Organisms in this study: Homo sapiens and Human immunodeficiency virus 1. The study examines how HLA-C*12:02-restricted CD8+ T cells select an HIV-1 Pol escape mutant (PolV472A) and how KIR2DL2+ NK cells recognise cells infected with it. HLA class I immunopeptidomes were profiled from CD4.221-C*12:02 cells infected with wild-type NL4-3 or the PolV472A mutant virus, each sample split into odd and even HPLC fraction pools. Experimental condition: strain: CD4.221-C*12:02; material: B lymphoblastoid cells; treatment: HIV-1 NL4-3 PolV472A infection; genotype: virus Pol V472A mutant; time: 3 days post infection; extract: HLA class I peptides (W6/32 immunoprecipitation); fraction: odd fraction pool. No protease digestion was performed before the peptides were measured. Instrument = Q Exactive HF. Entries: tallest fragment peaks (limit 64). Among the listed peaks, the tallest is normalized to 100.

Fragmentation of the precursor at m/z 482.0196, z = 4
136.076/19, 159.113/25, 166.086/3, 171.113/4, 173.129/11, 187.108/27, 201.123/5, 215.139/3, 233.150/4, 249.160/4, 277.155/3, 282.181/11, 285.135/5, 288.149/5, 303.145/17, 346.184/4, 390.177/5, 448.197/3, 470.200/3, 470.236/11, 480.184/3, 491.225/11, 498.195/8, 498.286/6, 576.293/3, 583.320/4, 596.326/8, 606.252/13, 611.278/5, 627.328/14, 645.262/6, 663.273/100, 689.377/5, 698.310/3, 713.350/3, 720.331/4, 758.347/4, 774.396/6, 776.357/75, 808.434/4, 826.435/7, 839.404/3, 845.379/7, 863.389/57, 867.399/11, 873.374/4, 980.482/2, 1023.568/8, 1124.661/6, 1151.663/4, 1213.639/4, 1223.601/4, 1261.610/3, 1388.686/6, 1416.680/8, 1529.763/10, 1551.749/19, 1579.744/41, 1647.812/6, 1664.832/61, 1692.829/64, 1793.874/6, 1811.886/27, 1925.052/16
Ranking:
* RMPLEFKTLNVLHNRG 90%
Molecular formula: C85H141N27O22S; Monoisotopic mass: 1924.0465 Da; Error: +1.4 ppm; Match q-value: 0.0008; Organism: Homo sapiens; Neutral mass: 1924.049 Da
What each peak is: 288.149 b2+, 346.184 y3+, 498.286 b4+, 596.326 y5+, 627.328 b5+, 774.396 b6+, 1023.568 y9+, 1151.663 y10+, 1213.639 b10-NH3+, 1925.052 p+